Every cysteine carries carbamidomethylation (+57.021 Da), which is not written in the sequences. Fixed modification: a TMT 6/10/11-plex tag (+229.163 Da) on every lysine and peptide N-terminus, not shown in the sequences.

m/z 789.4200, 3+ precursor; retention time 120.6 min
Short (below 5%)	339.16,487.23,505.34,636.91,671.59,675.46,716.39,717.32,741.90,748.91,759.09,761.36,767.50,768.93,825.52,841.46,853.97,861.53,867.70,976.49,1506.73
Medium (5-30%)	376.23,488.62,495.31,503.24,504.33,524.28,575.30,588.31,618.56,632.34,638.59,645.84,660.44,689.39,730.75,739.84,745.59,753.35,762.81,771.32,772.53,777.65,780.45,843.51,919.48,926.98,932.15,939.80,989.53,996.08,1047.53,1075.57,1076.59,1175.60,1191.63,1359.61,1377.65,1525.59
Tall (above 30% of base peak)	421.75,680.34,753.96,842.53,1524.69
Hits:
1. MTLSQEGAQDSFPLQQK - confident, 99%
Calculated mass: 2365.2353 Da | Matched intensity: 77% | Cleavages seen: 12 of 16 | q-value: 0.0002 | Protein match: Cell division control protein 6 homolog (CDC6, Q99741) | Protein positions: 446-462 | Organism: Homo sapiens | Precursor neutral mass: 2365.238 Da
Labelled peaks:
842.53 y_5
753.96 b_12-H2O²⁺
421.75 y_5²⁺
680.34 b_11-H2O²⁺
1524.69 b_12
689.39 b_11²⁺
504.33 y_2
376.23 y_1
1047.53 b_8
996.08 b_16²⁺
632.34 y_3
645.84 b_10²⁺
495.31 y_6²⁺
524.28 b_8²⁺
919.48 b_6
575.30 b_3
843.51 y_5 isotope
989.53 y_6
745.59 y_4
588.31 b_9²⁺
1175.60 b_9
1377.65 b_11
762.81 b_12²⁺
660.44 y_9²⁺
1191.63 y_8
1359.61 b_11-H2O
1525.59 b_12 isotope
932.15 b_15²⁺
976.49 b_7
1506.73 b_12-H2O
505.34 y_2 isotope
636.91 b_10-H2O²⁺
825.52 y_5-NH3

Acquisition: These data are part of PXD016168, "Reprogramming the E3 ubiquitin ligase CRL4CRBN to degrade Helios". Sample source (organism): Homo sapiens. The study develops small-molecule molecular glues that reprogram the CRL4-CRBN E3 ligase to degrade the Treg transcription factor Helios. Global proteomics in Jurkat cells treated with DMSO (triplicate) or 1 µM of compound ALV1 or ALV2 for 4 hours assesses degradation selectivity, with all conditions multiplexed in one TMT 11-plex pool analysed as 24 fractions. Conditions of this sample: run type: fraction series; strain: Jurkat; material: cells; health: T-cell acute lymphoblastic leukemia cell line; time: 4 hours; tmt channels: vehicle (DMSO) x3, ALV1 1 µM, ALV2 1 µM; fraction: 1. Protease used: trypsin. MS2 spectra: CID, acquired on Orbitrap Fusion Lumos. Fragment masses are of low resolution, good to about 0.5 m/z.